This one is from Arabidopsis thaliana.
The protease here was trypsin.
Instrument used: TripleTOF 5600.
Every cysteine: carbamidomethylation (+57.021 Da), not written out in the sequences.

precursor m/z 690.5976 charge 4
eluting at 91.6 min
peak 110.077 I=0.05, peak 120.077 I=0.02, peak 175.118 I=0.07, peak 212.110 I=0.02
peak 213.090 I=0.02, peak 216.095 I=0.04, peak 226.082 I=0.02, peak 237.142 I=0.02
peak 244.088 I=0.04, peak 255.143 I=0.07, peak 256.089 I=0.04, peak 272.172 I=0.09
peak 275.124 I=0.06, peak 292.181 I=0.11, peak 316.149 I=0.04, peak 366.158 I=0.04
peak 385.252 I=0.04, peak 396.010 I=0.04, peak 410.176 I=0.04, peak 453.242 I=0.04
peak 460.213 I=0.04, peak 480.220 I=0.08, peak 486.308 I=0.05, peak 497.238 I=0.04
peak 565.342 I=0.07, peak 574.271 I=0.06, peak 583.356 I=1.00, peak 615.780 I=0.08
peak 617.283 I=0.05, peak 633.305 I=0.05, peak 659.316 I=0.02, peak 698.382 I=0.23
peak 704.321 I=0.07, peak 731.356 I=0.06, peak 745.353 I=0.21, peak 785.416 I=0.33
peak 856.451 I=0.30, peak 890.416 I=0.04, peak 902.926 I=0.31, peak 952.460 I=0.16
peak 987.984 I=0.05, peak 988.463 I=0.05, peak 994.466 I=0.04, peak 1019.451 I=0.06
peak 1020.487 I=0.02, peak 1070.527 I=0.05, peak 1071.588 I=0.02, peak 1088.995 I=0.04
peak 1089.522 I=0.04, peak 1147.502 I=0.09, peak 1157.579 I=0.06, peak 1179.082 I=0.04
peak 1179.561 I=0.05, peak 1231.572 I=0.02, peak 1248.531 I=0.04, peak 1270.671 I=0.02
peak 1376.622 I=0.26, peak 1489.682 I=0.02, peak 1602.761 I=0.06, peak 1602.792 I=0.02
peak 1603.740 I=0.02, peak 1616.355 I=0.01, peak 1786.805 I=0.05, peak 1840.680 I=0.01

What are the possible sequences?
NEVHHSVSEQTQILSDVASDPTLPR
Est. probability: 0.99

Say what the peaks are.
175.118 y1
216.095 a2
226.082 b2-H2O
255.143 y2-NH3
272.172 y2
275.124 HH internal
292.181 y5++
316.149 VSE internal
385.252 y3
480.220 b4
486.308 y4
497.238 b13+++
565.342 y5-H2O
583.356 y5
615.780 b11-H2O++
617.283 b5
698.382 y6
704.321 b6
745.353 b13++
785.416 y7
856.451 y8
890.416 b8
902.926 b16++
952.460 b17++
987.984 b18++
1019.451 b9
1070.527 y10
1088.995 b20++
1147.502 b10
1157.579 y11
1179.561 b22-NH3++
1270.671 y12
1376.622 b12
1489.682 b13
1602.792 b14
1786.805 b16-H2O

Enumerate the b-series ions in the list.
b4, b5, b6, b8, b9, b10, b12, b13, b14, b16, b17, b18 and b20.